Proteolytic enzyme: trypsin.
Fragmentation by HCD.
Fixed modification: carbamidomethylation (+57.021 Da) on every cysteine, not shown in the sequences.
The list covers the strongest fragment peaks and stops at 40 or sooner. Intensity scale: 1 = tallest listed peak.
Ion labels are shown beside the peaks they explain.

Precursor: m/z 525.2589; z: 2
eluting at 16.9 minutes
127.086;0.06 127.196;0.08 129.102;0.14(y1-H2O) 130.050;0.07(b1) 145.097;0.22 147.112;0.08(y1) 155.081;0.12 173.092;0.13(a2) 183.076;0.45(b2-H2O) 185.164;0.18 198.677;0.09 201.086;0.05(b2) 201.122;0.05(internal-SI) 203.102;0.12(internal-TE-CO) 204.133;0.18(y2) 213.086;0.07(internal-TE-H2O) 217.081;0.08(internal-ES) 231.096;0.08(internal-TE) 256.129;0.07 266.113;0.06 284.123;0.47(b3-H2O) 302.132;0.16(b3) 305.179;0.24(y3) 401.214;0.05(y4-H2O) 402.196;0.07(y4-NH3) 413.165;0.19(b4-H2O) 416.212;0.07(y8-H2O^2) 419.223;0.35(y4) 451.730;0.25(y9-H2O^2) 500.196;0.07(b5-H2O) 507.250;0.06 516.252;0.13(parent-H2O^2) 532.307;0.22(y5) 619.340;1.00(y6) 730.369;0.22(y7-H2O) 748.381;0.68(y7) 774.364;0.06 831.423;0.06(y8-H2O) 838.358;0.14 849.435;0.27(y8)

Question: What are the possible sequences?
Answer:
- [+42.0106]-SATESINTGK	99%

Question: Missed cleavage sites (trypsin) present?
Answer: Missed cleavages: none.

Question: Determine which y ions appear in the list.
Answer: y1, y2, y3, y4, y5, y6, y7 and y8.

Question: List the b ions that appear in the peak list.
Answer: b1, b2 and b3.